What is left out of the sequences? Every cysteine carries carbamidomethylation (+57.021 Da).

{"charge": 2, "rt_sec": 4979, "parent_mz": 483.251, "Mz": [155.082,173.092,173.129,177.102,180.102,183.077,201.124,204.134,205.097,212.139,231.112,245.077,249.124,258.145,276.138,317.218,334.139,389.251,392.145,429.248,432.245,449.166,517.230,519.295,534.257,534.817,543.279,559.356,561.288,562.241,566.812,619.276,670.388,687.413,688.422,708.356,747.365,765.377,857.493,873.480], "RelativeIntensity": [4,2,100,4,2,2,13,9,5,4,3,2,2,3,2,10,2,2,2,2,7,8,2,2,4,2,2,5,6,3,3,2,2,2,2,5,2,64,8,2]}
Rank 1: SIGFEDLGK
Estimated probability: 99%
Alternative assignments: none
PTMs: none; Chemical formula: C43H68N10O15; Theoretical neutral mass: 964.4866 Da; Bond coverage: 6 of 8; From protein: DNA-directed RNA polymerase subunit beta' (rpoC, O67763); Position in protein: 225-233; Neutral mass: 964.487 Da; Cleavage: one end was not made by the enzyme; Order not fixed by the main ion series: S1-I2, G8-K9
Peak identities: {"173.129": "a2", "765.377": "y7", "201.124": "b2", "317.218": "y3", "204.134": "y2", "449.166": "GFED internal", "432.245": "y4", "561.288": "y5", "708.356": "y6", "205.097": "GF internal", "177.102": "GF-CO internal", "534.257": "b5", "258.145": "b3", "334.139": "GFE internal", "392.145": "FED internal", "245.077": "ED internal", "543.279": "y5-H2O", "747.365": "y7-H2O"}

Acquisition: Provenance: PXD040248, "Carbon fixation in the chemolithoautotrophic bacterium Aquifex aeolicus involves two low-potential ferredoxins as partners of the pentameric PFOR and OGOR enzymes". Species of origin: Aquifex aeolicus. Sample conditions: strain: VF5; material: cells; medium: SME mineral medium with thiosulfate under H2/CO2; time: late exponential phase; extract: total protein extract (5% SDS), S-Trap digestion. The proteins had been digested by trypsin. Setup: Q Exactive, HCD.